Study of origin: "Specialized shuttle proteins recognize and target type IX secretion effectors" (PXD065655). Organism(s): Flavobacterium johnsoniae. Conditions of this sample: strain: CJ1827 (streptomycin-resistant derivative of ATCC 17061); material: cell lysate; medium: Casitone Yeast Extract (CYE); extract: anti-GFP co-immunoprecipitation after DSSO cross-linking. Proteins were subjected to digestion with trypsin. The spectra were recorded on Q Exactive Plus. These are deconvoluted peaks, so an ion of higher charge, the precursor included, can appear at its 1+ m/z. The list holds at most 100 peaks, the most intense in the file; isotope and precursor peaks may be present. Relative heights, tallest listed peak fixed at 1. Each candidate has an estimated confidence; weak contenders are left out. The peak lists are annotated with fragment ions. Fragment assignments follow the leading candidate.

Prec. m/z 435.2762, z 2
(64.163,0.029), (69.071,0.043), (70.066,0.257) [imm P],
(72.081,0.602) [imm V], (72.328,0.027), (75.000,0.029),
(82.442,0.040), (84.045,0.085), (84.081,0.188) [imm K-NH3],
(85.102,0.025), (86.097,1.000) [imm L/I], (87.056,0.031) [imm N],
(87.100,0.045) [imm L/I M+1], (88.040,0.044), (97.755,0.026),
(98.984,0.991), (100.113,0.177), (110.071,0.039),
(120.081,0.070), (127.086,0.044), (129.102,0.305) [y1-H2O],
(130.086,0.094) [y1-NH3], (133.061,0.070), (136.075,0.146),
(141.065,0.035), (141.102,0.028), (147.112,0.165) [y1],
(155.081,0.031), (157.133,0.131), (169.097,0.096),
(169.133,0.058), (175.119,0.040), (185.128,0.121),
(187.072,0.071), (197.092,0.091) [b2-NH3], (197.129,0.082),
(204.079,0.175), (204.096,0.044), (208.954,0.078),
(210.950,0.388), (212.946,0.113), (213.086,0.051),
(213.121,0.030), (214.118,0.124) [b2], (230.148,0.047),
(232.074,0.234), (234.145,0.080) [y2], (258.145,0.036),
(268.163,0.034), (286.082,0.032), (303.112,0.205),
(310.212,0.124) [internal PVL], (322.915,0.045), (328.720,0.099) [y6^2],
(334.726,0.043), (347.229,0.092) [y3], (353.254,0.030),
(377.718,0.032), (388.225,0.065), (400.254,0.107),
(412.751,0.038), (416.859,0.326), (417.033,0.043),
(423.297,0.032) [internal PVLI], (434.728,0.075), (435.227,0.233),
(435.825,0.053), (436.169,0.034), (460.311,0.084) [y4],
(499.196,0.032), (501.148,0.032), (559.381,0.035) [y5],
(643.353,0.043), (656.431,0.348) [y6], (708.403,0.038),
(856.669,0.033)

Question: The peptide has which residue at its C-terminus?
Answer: Lysine [K].

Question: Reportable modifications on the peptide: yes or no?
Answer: No.

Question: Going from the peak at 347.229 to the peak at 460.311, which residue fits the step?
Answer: The spacing of 113.082 matches leucine or isoleucine (L/I), whose residue mass is 113.084.

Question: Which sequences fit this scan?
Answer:
1. VNPVLISK [firm, 99%]

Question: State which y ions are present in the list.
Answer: y1, y2, y3, y4, y5 and y6.

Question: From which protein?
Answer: Uncharacterized protein (SAMN05444388_101459, A0A1M5GKV7), residues 28 to 35.